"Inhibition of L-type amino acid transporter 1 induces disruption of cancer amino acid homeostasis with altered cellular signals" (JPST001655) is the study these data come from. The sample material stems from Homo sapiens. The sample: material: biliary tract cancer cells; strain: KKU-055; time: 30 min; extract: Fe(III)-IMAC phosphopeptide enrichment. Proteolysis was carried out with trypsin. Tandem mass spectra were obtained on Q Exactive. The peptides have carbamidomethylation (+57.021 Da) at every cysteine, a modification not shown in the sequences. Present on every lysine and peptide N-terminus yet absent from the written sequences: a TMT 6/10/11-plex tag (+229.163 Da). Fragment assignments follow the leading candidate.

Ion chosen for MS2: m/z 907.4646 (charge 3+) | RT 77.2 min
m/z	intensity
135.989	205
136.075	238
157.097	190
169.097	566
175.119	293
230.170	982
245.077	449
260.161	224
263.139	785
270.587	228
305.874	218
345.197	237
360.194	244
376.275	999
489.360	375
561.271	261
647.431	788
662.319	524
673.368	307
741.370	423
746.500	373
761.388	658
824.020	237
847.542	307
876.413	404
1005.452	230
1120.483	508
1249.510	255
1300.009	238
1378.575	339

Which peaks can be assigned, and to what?
int. VG 157.097, int. PA 169.097, cleaved tag 230.170, int. DE 245.077, b1 345.197, y1 376.275, y2 489.360, b3 561.271, y4 647.431, b4 662.319, y5 746.500, b5 761.388, y6 847.542, b6 876.413, b7 1005.452, b8 1120.483, b10 1378.575

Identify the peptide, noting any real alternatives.
DSETVDEDEEVDPALTVGTIK 0.99

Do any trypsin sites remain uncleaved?
Missed cleavages: none.

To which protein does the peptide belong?
Protein RRP5 homolog (PDCD11, Q14690), residues 1009 to 1029.